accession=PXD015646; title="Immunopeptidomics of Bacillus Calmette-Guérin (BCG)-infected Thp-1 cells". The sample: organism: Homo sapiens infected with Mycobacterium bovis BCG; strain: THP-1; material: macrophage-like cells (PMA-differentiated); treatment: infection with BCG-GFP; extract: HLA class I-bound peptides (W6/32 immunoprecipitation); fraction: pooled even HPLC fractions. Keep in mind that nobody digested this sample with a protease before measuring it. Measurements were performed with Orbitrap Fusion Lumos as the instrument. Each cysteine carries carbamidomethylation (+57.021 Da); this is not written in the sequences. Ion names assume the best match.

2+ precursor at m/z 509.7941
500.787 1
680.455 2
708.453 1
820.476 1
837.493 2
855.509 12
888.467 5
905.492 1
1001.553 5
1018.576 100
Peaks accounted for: 905.492 = y8, 837.493 = b8, 888.467 = y8-NH3, 820.476 = b8-NH3, 500.787 = prec-H2O^2, 1018.576 = prec
Sequence: LPRRGLSGY
Reliability: 90%
Modified residues: none | Chemical formula: C45H75N15O12 | Precursor error: +1.7 ppm | Intensity explained: 85% | Bond coverage: 2 of 8 | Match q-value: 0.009 | Protein match: NADH dehydrogenase [ubiquinone] 1 alpha subcomplex subunit 13 (NDUFA13, Q9P0J0) | Order not shown by the fragments: P2-G8